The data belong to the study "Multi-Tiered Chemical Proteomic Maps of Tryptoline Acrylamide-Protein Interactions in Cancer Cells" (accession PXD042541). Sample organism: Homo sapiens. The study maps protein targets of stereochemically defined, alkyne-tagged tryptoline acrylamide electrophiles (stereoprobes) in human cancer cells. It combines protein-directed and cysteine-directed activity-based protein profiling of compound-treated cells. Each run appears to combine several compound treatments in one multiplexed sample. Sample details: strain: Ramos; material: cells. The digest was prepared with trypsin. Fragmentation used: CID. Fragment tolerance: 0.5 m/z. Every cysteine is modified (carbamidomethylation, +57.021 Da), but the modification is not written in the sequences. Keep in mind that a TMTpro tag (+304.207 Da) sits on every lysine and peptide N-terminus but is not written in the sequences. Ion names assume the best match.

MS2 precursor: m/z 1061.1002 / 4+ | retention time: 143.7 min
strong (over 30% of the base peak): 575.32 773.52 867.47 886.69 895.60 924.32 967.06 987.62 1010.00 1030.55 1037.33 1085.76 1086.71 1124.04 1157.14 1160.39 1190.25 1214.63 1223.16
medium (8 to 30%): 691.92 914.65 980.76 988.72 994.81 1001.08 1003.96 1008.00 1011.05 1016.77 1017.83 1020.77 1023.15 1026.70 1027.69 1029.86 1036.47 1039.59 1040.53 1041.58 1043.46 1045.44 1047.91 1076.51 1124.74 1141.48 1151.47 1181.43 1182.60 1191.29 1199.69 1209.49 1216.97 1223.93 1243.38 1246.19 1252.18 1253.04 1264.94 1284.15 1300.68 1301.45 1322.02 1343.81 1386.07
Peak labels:
575.32  y5
773.52  y7
987.62  y9
1214.63  y11
1343.81  y12
1036.47  y19++
980.76  b9++
1243.38  b14++
1300.68  b15++
886.69  b16+++
1386.07  b17++
924.32  b17+++
967.06  b18+++
1010.00  b19+++
1124.04  b22+++
1157.14  b23+++
1190.25  b24+++
1223.16  b25+++
988.72  y9 M+1
Leading candidate: KYNKPSETVIPESVDGLQENLDVVVSLAER
Match probability: 0.99
Modified residues: only the fixed ones; Elemental formula: C169[13C]21H313N41[15N]6O60; Theoretical neutral mass: 4240.3413 Da; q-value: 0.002; Order not fixed by the main ion series: K1-V9, I10-P11, E12-V14, N20-L21, S26-R30